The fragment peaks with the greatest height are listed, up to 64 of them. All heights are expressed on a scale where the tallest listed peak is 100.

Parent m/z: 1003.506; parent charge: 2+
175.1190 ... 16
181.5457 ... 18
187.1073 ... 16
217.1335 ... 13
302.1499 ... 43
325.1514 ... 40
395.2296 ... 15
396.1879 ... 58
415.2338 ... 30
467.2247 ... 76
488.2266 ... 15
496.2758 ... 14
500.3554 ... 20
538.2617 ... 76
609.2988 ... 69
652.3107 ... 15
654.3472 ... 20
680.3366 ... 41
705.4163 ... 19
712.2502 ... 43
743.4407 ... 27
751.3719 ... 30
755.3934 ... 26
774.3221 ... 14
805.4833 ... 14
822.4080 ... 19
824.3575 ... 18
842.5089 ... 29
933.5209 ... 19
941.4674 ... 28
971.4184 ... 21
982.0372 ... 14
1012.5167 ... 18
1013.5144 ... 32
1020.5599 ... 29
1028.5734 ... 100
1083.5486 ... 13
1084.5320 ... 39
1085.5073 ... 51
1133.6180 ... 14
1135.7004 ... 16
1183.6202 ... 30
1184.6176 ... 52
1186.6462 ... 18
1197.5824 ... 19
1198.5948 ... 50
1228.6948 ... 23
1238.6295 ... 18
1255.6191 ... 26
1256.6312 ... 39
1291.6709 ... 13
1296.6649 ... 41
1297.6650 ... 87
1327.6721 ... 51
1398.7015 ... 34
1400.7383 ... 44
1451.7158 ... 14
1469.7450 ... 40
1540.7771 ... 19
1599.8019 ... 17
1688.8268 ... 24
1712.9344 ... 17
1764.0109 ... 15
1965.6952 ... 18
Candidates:
  [-17.0265]-QAAAAAAAAAATAAWTGTTFTK	0.99
Mods: cyclisation to pyroglutamate on the N-terminus; Elemental formula: C89H136N24O29; Explained intensity: 32%; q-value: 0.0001; Species: Homo sapiens; Neutral mass: 2004.997 Da
Labelled peaks: {"b(4)": 325.15, "y(3)": 395.23, "b(5)": 396.19, "b(6)": 467.22, "y(4)": 496.28, "b(7)": 538.26, "b(8)": 609.30, "y(6)": 654.35, "b(9)": 680.34, "b(10)": 751.37, "y(7)": 755.39, "b(11)": 822.41, "y(8)": 941.47, "y(9)": 1012.52, "y(10)": 1083.55, "y(12)": 1255.62, "y(12) isotope": 1256.63, "y(15)-NH3": 1451.72}

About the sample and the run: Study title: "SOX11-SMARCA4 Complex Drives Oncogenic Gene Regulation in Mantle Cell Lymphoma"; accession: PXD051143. Organism of origin: Homo sapiens. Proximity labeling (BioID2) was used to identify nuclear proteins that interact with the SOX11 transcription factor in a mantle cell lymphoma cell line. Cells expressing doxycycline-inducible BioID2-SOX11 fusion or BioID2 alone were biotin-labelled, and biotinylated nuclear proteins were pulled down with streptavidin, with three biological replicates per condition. The sample: strain: JVM2; material: nuclear protein extract; genotype: BioID2 only (control); treatment: doxycycline 0.1 ug/mL and biotin 50 uM; time: 24 h; extract: streptavidin pull-down of biotinylated proteins. Peptides were generated by digestion with trypsin. Acquisition: HCD on Orbitrap Fusion Lumos.